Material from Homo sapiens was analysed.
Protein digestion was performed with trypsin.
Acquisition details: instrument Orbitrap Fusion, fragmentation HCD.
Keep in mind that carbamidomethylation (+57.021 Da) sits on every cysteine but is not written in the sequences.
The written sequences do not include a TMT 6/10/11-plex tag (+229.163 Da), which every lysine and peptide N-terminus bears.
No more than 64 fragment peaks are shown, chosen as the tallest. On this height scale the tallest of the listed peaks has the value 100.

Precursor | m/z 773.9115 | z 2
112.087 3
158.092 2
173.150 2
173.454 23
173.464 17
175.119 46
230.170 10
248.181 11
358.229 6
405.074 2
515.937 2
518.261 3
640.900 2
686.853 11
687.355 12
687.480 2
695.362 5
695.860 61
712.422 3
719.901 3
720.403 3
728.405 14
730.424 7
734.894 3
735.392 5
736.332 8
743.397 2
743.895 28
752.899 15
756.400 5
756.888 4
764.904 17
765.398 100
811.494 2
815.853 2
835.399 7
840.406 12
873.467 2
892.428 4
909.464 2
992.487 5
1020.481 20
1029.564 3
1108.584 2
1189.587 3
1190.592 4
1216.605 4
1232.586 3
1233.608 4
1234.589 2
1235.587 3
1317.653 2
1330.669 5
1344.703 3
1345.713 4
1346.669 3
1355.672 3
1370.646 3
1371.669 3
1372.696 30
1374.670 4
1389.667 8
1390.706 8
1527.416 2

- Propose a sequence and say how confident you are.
  QCSMVGQPVRR
How sure: very strong

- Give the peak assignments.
  R-NH3 immonium 112.09
y1-NH3 158.09
y1 175.12
intact tag 230.17
b1 358.23
b2 518.26
b10^2 686.85
b10^2 iso1 687.36
y6 712.42
b4 736.33
prec-H2O^2 764.90
prec-NH3^2 765.40
y7 811.49
b5 835.40
b6 892.43
a7 992.49
b7 1020.48
y9 1029.56
y10 1189.59
y10 iso1 1190.59
b9 1216.61
a10 1344.70
a10 iso1 1345.71
b10-NH3 1355.67
b10 1372.70

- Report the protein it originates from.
  Mucin-6 (MUC6, Q6W4X9), residues 280 to 290.

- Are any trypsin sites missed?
  Missed after R10; count 1.

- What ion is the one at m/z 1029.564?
  m/z 1029.564 is assigned as y9, that is, the last 9 residues (SMVGQPVRR), charge 1+.